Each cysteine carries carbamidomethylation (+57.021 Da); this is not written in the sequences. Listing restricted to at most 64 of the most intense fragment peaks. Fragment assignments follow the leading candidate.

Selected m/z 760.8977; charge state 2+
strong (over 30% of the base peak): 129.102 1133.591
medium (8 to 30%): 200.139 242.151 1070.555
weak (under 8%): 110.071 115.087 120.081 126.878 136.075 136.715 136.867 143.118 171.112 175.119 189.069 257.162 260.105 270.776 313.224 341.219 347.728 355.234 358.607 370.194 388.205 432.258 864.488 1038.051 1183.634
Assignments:
- y_1, 175.119
- y_4, 432.258
- y_8, 864.488
- y_11, 1133.591
- b_2, 189.069
- b_3, 260.105
- b_4, 388.205
- b_4-H2O, 370.194
- internal GAK, 257.162
- F immonium, 120.081
Sequence: MGAKPGDAFTISLGR (prob. 90%)
Monoisotopic mass: 1519.7817 Da | Precursor mass error: -0.6 ppm | Explained intensity: 32% | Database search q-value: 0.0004 | Source protein: SpoVT-AbrB domain-containing protein (Synpcc7942_2255, Q31KY4) | Position in protein: 102-116 | Species: Synechococcus elongatus | Observed mass: 1519.781 Da

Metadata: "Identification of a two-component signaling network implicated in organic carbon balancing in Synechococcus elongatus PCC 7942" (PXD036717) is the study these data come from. Sample: Synechococcus elongatus PCC 7942 = FACHB-805. Proteins were proteolysed with trypsin. Data acquired on Q Exactive. Peaks come from MaxQuant's processed lists, in which most multiply charged fragments are given as 1+.